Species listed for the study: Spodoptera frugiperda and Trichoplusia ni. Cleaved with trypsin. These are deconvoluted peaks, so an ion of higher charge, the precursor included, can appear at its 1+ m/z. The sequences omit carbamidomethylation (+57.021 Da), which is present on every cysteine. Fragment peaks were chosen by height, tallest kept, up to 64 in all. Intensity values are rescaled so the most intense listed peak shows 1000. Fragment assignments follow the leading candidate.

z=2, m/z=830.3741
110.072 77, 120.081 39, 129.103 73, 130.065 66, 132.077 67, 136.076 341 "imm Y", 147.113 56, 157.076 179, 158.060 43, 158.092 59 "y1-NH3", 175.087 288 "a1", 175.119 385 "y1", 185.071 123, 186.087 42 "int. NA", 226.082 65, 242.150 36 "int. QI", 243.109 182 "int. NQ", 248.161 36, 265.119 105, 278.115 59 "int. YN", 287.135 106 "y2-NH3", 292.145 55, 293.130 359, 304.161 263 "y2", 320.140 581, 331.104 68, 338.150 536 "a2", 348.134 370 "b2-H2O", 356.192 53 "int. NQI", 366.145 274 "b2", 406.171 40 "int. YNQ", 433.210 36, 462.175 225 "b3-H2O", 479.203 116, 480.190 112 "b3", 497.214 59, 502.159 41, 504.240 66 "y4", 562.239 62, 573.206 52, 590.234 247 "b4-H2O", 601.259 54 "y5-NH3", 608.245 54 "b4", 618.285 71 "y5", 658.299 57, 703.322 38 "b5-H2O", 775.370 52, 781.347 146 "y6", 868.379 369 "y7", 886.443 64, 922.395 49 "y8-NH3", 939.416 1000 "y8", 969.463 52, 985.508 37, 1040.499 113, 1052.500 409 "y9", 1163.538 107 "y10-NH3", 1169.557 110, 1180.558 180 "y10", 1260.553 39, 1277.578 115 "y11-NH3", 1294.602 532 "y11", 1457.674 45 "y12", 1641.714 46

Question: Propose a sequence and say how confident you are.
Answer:
* W[+15.9949]YNQIASYNAEER	90%

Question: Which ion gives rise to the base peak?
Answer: m/z 939.416 is identified as y8, representing the last 8 residues (ASYNAEER), charge 1+.

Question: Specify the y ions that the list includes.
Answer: y1, y2, y4, y5, y6, y7, y8, y9, y10, y11 and y12.